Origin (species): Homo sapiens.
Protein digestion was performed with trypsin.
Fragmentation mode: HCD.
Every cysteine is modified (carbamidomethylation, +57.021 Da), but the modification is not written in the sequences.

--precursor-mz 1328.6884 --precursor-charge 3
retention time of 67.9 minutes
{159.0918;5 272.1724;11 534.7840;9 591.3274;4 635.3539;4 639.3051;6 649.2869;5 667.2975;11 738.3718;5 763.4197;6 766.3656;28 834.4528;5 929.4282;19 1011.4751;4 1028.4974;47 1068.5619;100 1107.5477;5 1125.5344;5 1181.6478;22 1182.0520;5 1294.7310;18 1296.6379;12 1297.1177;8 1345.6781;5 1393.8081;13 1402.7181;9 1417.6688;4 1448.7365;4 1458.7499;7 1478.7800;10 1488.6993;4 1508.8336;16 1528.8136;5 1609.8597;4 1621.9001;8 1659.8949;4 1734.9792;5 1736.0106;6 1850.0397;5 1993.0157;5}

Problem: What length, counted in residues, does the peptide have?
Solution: The peptide has 34 residues.

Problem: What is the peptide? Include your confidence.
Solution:
* GNWATHVYVPYEAKEEFLDLLDVLLPHAQTYVPR | high

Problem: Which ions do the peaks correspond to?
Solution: 159.0918 = imm W; 272.1724 = y2; 534.7840 = y9++; 591.3274 = y10++; 635.3539 = y5; 639.3051 = a6; 649.2869 = b6-H2O; 667.2975 = b6; 738.3718 = a7; 763.4197 = y6; 766.3656 = b7; 834.4528 = y7; 929.4282 = b8; 1011.4751 = b17++; 1028.4974 = b9; 1068.5619 = y9; 1107.5477 = b10-H2O; 1181.6478 = y10; 1294.7310 = y11; 1345.6781 = b23++; 1393.8081 = y12; 1417.6688 = b12; 1458.7499 = b25++; 1478.7800 = y25++; 1488.6993 = b13; 1508.8336 = y13; 1609.8597 = y27++; 1621.9001 = y14; 1734.9792 = y15; 1850.0397 = y16

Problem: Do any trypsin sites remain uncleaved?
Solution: 1 missed: after K14.

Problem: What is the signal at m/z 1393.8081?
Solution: The m/z 1393.8081 peak is y12, meaning the last 12 residues (VLLPHAQTYVPR), charge 1+.

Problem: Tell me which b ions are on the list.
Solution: b6, b7, b8, b9, b12, b13, b17, b23 and b25.